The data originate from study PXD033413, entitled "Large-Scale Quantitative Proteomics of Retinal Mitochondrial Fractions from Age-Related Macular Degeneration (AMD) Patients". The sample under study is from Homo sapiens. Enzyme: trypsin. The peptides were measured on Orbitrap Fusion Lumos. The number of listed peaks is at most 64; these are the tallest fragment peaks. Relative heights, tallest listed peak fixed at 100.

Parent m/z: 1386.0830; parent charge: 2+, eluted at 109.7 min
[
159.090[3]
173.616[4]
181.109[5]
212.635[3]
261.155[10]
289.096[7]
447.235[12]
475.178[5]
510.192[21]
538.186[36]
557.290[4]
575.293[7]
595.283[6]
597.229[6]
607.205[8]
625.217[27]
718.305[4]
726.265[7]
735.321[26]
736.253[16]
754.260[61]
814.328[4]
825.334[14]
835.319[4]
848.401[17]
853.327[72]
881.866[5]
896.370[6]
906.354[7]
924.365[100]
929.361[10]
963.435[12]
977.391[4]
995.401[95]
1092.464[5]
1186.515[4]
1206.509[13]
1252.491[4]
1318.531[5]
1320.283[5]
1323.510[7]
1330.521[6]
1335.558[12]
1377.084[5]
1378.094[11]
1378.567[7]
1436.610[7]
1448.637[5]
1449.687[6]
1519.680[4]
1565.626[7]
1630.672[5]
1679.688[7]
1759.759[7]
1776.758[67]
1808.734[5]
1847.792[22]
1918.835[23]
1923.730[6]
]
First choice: C[Pyro-carbamidomethyl]WAHSEVAAPC[Carbamidomethyl]ALENEDIC[Carbamidomethyl]QWNK (more likely than not, 70%)
Observed mass: 2770.151 Da
Assigned peaks:
[
159.090[3] (Imm-W)
173.616[4] (unassigned)
181.109[5] (unassigned)
212.635[3] (unassigned)
261.155[10] (y2)
289.096[7] (C[Carbamidomethyl]Q internal)
447.235[12] (y3)
475.178[5] (unassigned)
510.192[21] (a4)
538.186[36] (b4)
557.290[4] (unassigned)
575.293[7] (y4)
595.283[6] (unassigned)
597.229[6] (unassigned)
607.205[8] (b5-H2O)
625.217[27] (b5)
718.305[4] (y5-NH3)
726.265[7] (a6)
735.321[26] (y5)
736.253[16] (b6-H2O)
754.260[61] (b6)
814.328[4] (unassigned)
825.334[14] (a7)
835.319[4] (b7-H2O)
848.401[17] (y6)
853.327[72] (b7)
881.866[5] (unassigned)
896.370[6] (a8)
906.354[7] (b8-H2O)
924.365[100] (b8)
929.361[10] (unassigned)
963.435[12] (y7)
977.391[4] (b9-H2O)
995.401[95] (b9)
1092.464[5] (b10)
1186.515[4] (unassigned)
1206.509[13] (y9)
1252.491[4] (b11)
1318.531[5] (y10-NH3)
1320.283[5] (unassigned)
1323.510[7] (b12)
1330.521[6] (unassigned)
1335.558[12] (y10)
1377.084[5] (parent-H2O(2+))
1378.094[11] (unassigned)
1378.567[7] (unassigned)
1436.610[7] (b13)
1448.637[5] (y11)
1449.687[6] (unassigned)
1519.680[4] (y12)
1565.626[7] (b14)
1630.672[5] (unassigned)
1679.688[7] (b15)
1759.759[7] (y14-NH3)
1776.758[67] (y14)
1808.734[5] (b16)
1847.792[22] (y15)
1918.835[23] (y16)
1923.730[6] (unassigned)
]